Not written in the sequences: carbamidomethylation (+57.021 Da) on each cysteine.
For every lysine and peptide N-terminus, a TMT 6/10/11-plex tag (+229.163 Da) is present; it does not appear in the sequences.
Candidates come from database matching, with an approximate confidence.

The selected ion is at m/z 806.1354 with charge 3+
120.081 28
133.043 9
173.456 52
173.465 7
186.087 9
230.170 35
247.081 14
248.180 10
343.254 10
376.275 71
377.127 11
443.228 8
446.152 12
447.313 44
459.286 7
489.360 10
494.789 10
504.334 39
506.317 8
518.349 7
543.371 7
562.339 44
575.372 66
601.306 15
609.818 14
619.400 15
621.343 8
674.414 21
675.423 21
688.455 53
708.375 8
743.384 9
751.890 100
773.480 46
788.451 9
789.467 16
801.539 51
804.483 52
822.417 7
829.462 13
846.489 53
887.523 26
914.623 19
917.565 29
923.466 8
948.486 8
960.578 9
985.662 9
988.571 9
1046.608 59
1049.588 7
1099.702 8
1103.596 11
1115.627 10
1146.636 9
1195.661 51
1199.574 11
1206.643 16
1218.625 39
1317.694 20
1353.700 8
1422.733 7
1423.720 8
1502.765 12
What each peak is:
y_1 +K	376.28
y_2 +Q	504.33
y_3 +A	575.37
y_4 +L	688.46
y_5 +I	801.54
y_6 +I	914.62
y_7 +A	985.66
y_8 +N	1099.70
b_1 +I	343.25
b_3 +LS	543.37
b_4 +M	674.41
b_5 +V	773.48
b_6 +N	887.52
b_7 +T	988.57
b_8 +D	1103.60
b_9 +D	1218.63
b_10 +V	1317.69
b_12 +NA	1502.77
a_7	960.58
internal-NTDD	446.15
whole tag	230.17
Assignment: ILSMVNTDDVNAIILAQK - 99%
Mods: only the fixed ones
Calculated monoisotopic mass: 2415.3813 Da
Precursor error: +1.3 ppm
Share of listed intensity explained: 40%
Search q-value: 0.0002
Organism: Homo sapiens
Precursor neutral mass: 2415.384 Da
Order taken from the database: L2-S3

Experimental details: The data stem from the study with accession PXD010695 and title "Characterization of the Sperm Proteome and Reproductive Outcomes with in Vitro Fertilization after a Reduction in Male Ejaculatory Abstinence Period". Biological source: Homo sapiens. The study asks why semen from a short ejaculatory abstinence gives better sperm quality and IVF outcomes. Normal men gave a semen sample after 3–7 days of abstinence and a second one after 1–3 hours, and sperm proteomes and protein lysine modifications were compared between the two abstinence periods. Experimental condition: material: sperm from semen; clinical group: normal. Digestion was done with trypsin. Peptides were fragmented with HCD and the spectra were recorded on Orbitrap Fusion.